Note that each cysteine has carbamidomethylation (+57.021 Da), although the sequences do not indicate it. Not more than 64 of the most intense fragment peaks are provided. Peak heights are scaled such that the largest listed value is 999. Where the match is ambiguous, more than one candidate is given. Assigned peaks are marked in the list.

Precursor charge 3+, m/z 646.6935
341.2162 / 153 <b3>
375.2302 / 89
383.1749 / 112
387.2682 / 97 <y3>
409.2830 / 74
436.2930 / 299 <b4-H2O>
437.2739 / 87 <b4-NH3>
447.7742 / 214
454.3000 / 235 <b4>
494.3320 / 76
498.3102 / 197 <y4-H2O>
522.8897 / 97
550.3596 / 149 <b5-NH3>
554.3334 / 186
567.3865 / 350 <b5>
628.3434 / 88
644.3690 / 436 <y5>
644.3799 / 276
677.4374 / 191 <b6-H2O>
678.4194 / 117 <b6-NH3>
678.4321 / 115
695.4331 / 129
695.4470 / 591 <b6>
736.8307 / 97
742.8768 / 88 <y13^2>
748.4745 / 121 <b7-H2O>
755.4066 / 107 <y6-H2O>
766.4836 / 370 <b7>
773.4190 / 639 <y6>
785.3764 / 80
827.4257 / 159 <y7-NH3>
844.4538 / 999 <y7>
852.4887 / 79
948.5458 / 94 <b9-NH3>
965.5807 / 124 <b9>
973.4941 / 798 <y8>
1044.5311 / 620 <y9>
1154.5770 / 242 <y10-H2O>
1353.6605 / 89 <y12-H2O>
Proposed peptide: QVILLQAQAEAEQELVR
Confidence: secure
Mods: none | Elemental formula: C84H144N24O28 | Monoisotopic mass: 1937.0582 Da | Bonds covered: 11 of 16 | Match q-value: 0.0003 | Measured neutral mass: 1937.059 Da | Order taken from the database: Q1-I3, Q13-E14, L15-R17

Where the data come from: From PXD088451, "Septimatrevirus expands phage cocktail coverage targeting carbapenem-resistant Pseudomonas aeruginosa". Protease for the digest: trypsin. The instrument in this experiment was timsTOF HT.